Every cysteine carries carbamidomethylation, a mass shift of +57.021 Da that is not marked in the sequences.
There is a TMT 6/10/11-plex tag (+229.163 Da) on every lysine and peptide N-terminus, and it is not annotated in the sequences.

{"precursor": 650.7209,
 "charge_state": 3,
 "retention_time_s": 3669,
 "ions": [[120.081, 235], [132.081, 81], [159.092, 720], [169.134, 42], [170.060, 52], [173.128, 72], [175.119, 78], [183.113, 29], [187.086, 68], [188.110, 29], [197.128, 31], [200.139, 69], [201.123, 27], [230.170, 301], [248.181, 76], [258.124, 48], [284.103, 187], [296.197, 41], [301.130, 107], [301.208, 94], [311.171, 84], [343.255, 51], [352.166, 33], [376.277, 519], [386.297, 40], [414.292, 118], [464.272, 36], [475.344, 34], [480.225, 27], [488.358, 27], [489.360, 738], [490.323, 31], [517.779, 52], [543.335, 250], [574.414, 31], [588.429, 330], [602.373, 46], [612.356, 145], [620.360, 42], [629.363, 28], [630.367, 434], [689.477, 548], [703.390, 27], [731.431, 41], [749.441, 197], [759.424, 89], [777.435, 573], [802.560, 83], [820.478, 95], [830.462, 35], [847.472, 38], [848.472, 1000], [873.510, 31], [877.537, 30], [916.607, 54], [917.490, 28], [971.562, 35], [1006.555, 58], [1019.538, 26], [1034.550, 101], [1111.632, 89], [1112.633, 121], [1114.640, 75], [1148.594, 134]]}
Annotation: 848.47 = b6; 489.36 = y2; 159.09 = Imm-W; 777.44 = b5; 689.48 = y4; 376.28 = y1; 630.37 = b4; 588.43 = y3; 230.17 = tag ion; 543.34 = b3; 120.08 = Imm-F; 749.44 = a5; 612.36 = b4-H2O; 1148.59 = b8; 414.29 = b2; 301.13 = int. WN; 1034.55 = b7; 820.48 = a6; 301.21 = b1; 759.42 = b5-H2O; 802.56 = y5; 173.13 = int. TV-CO; 1006.56 = a7; 916.61 = y6; 258.12 = int. AW; 602.37 = a4; 386.30 = a2; 830.46 = b6-H2O; 183.11 = int. TV-H2O; 201.12 = int. TV
Top candidate: AIESFAWNITVLK
Match confidence: very high
Modified residues: only the fixed ones | Intensity explained: 80% | Bond coverage: 12 of 12 | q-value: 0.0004 | Protein match: Inactive phospholipase C-like protein 1 (Plcl1, Q62688) | Residues: 1024-1036 | Neutral mass: 1949.141 Da

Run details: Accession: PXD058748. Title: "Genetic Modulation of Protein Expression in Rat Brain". Organism: Rattus norvegicus. Whole brain lysed in urea, Lys-C and trypsin digestion, 11-plex or 16-plex TMT labelling, offline basic reversed-phase fractionation, acidic LC-MS/MS on Orbitrap Fusion. Sample details: material: whole brain. Proteins were digested with trypsin. Fragmentation: HCD; instrument: Orbitrap Fusion.